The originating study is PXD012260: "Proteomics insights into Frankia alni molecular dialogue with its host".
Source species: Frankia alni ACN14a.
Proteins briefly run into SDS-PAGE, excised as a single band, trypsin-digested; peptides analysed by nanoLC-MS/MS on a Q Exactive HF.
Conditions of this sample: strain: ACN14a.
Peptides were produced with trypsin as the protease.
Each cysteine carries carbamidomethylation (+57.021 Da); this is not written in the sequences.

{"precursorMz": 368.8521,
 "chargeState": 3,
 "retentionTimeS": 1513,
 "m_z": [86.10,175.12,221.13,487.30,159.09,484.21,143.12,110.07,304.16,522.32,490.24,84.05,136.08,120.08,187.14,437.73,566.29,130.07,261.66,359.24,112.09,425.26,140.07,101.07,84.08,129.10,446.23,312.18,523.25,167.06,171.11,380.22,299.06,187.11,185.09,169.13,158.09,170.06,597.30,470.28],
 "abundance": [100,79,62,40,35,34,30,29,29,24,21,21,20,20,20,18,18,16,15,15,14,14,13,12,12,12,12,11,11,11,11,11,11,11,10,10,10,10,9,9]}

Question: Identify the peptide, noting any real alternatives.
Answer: ETDRLWER [confident]

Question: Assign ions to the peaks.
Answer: 84.05 = E-H2O immonium | 86.10 = L/I immonium | 112.09 = R-NH3 immonium | 158.09 = y1-NH3 | 159.09 = W immonium | 175.12 = y1 | 304.16 = y2 | 380.22 = y5²⁺ | 437.73 = y6²⁺ | 484.21 = b4-H2O | 490.24 = y3 | 597.30 = b5-H2O

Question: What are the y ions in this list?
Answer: y1, y2, y3, y5 and y6.

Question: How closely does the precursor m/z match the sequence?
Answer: From the calculated m/z, 368.8526, an error of -1.4 ppm follows.

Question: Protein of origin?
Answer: Ribosomal RNA small subunit methyltransferase G (rsmG, Q0RAP0), residues 43 to 50.

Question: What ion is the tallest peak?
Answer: m/z: 86.10 | Ion: L/I immonium | Description: the immonium ion of leucine or isoleucine